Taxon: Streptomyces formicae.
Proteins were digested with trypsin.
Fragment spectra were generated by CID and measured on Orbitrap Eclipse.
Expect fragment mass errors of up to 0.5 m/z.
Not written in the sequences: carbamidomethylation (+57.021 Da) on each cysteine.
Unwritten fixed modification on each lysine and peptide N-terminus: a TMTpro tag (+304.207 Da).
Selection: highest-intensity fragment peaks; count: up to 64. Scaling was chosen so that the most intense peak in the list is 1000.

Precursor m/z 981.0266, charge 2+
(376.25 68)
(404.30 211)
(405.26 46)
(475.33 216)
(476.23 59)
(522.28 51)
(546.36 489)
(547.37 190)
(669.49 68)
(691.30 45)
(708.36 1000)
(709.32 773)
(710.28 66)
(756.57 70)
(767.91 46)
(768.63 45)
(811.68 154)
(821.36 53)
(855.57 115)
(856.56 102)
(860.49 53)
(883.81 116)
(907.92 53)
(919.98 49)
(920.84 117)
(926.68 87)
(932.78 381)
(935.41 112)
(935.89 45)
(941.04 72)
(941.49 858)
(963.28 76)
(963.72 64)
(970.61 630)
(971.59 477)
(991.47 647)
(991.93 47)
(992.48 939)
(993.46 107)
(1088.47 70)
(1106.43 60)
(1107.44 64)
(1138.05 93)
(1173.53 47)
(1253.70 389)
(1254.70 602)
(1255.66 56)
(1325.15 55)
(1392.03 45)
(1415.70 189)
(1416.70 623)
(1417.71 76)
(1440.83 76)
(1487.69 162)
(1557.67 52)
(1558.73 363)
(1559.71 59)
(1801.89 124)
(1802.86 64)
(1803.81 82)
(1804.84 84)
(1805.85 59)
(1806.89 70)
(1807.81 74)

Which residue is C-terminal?
It is arginine (R).

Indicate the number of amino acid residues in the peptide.
Length: 15 residues.

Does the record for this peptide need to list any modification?
Modifications to report: none.

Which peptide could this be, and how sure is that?
VAAPLVDPADWPYSR
ID confidence: 99%

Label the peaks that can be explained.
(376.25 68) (a1+)
(404.30 211) (b1+)
(405.26 46) (b1+ isotope)
(475.33 216) (b2+)
(476.23 59) (b2+ isotope)
(522.28 51) (y4+)
(546.36 489) (b3+)
(547.37 190) (b3+ isotope)
(669.49 68) (?)
(691.30 45) (y5-NH3+)
(708.36 1000) (y5+)
(709.32 773) (?)
(710.28 66) (?)
(756.57 70) (b5+)
(767.91 46) (?)
(768.63 45) (?)
(811.68 154) (?)
(821.36 53) (?)
(855.57 115) (b6+)
(856.56 102) (?)
(860.49 53) (?)
(883.81 116) (?)
(907.92 53) (?)
(919.98 49) (?)
(920.84 117) (?)
(926.68 87) (?)
(932.78 381) (?)
(935.41 112) (?)
(935.89 45) (?)
(941.04 72) (?)
(941.49 858) (?)
(963.28 76) (?)
(963.72 64) (?)
(970.61 630) (b7+)
(971.59 477) (b7+ isotope)
(991.47 647) (y8+)
(991.93 47) (?)
(992.48 939) (?)
(993.46 107) (?)
(1088.47 70) (y9-H2O+)
(1106.43 60) (y9+)
(1107.44 64) (?)
(1138.05 93) (?)
(1173.53 47) (?)
(1253.70 389) (b10+)
(1254.70 602) (?)
(1255.66 56) (?)
(1325.15 55) (?)
(1392.03 45) (?)
(1415.70 189) (y12+)
(1416.70 623) (?)
(1417.71 76) (?)
(1440.83 76) (?)
(1487.69 162) (?)
(1557.67 52) (y14+)
(1558.73 363) (?)
(1559.71 59) (?)
(1801.89 124) (?)
(1802.86 64) (?)
(1803.81 82) (?)
(1804.84 84) (?)
(1805.85 59) (?)
(1806.89 70) (?)
(1807.81 74) (?)

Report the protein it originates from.
non-specific serine/threonine protein kinase (KY5_2389c, A0A291Q7F2), residues 528 to 542.